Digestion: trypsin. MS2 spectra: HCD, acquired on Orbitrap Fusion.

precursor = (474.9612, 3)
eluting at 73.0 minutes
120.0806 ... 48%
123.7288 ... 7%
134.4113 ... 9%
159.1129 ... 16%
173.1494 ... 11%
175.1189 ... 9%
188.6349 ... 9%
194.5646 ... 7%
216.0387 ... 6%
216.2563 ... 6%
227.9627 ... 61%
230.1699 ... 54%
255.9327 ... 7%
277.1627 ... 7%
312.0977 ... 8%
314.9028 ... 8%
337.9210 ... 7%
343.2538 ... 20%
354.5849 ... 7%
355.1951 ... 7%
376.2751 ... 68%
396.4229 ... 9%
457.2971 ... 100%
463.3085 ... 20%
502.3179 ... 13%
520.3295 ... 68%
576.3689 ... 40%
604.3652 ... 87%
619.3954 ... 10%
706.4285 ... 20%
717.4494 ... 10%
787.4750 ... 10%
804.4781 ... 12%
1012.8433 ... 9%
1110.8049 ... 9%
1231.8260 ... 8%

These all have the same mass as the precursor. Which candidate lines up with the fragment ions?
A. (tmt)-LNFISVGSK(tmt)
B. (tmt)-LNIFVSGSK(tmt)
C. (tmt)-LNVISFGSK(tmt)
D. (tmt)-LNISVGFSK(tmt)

The answer is (tmt)-LNFISVGSK(tmt), option A. Matched fragment ions of the b and y series: 10 for A, 7 for B, 5 for C and 4 for D.

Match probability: 0.99
Identified fragments: 376.2751: y1 | 463.3085: y2 | 520.3295: y3 | 619.3954: y4 | 706.4285: y5 | 343.2538: b1 | 457.2971: b2 | 604.3652: b3 | 717.4494: b4 | 804.4781: b5 | 502.3179: y3-H2O | 576.3689: a3 | 120.0806: imm F | 230.1699: cleaved tag